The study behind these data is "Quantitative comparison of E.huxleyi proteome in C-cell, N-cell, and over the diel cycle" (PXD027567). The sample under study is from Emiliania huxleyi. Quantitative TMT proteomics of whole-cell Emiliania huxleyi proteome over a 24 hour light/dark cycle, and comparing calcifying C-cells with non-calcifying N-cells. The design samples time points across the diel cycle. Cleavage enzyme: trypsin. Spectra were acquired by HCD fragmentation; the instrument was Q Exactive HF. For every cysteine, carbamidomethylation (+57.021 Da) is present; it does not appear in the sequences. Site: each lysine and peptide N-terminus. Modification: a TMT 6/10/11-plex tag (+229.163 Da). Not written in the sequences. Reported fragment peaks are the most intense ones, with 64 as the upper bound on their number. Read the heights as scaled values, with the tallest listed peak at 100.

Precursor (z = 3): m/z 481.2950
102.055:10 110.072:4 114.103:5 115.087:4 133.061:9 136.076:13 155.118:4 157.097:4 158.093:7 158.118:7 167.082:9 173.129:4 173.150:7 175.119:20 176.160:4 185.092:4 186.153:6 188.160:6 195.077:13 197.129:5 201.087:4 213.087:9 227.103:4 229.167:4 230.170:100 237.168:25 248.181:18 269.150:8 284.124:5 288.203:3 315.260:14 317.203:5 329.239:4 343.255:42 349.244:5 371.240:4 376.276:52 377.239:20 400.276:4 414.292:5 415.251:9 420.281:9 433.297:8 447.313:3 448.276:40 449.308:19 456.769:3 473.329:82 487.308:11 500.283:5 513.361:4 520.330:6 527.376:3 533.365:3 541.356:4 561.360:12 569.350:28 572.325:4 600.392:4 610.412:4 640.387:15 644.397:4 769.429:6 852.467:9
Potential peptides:
#1 LPEAETVPK	99%
Mods: only the fixed ones
Calculated monoisotopic mass: 1440.8594 Da
Precursor mass error: +2.6 ppm
Backbone bonds with an ion: 6 of 8
Observed mass: 1440.863 Da
Order not fixed by the main ion series: P2-E3, T6-V7
Annotation: 376.276 (y1), 473.329 (y2), 237.168 (y2++), 343.255 (b1), 569.350 (b3), 640.387 (b4), 769.429 (b5), 852.467 (b6-H2O), 315.260 (a1), 541.356 (a3), 102.055 (immonium E), 230.170 (whole tag)